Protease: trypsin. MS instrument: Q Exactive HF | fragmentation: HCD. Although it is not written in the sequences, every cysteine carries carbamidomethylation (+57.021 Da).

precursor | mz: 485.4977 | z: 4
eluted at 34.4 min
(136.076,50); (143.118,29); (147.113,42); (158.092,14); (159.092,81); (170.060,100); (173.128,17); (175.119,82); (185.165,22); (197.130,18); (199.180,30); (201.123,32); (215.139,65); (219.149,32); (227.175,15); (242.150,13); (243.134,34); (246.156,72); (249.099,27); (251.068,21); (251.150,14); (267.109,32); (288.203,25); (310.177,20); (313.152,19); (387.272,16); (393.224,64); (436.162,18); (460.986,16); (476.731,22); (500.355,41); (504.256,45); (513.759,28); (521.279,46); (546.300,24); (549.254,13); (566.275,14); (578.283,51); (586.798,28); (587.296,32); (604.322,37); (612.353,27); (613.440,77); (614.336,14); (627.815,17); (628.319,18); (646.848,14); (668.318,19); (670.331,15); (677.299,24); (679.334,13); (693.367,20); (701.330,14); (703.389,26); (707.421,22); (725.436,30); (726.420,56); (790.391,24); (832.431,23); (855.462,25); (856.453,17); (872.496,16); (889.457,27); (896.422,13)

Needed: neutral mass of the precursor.
1937.962 Da, calculated as (m/z − 1.00728) × 4.

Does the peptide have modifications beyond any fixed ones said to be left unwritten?
Yes, as follows: oxidation on M11.

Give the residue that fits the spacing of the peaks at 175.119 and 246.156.
The match is alanine (A): gap 71.037, residue mass 71.037.

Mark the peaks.
y1 175.12 | y2 246.16 | y3 393.22 | y4 521.28 | y5 668.32 | y7 896.42 | b4 566.28 | b9++ 586.80 | y1-NH3 158.09 | y4-NH3 504.26 | y5-CH4SO 604.32 | y6-CH4SO 703.39 | y7-CH4SO 832.43 | b5-NH3 677.30 | b6-NH3 790.39 | b7-NH3 889.46 | b8-NH3++ 513.76 | b9-NH3++ 578.28 | b10-NH3++ 627.82 | b11-NH3++ 701.33 | W immonium 159.09 | b9++ iso1 587.30 | b10-NH3++ iso1 628.32

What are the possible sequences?
WEHLQLVHEVM[+15.9949]QFAR
Confidence in the match: high, 99%

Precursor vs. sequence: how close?
Error +2.4 ppm vs. calculated m/z 485.4965.

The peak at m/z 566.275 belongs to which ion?
m/z: 566.275 | Ion: b4 | Description: the first 4 residues (WEHL), charge 1+

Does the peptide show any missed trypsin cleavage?
Missed cleavages: none.